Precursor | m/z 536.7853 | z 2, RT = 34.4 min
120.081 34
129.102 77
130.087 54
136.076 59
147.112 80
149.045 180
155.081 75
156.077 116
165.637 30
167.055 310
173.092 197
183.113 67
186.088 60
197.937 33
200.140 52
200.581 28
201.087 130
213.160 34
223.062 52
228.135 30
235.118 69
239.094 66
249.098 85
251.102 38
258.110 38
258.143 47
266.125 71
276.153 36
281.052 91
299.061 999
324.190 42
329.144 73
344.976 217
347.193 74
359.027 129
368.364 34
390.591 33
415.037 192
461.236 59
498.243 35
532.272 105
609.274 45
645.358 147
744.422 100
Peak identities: {"129.102": "y1-H2O", "130.087": "y1-NH3", "147.112": "y1", "173.092": "a2", "201.087": "b2", "258.143": "y2-H2O", "276.153": "y2", "329.144": "b3", "347.193": "y3", "461.236": "y4", "532.272": "y5", "645.358": "y6", "744.422": "y7"}
Likeliest peptide: AEQVLANAEK
Confidence: 0.99
PTMs: none
Elemental formula: C45H77N13O17
Backbone bonds with an ion: 8 of 9
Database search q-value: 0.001
Measured neutral mass: 1071.556 Da
Order taken from the database: A1-E2

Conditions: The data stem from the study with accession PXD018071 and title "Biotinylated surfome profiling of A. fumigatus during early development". The sample originates from Aspergillus fumigatus CEA10. Sample conditions: strain: CEA10; extract: SDS buffer extract. Cleaved with trypsin. The mass spectrometer was Q Exactive HF.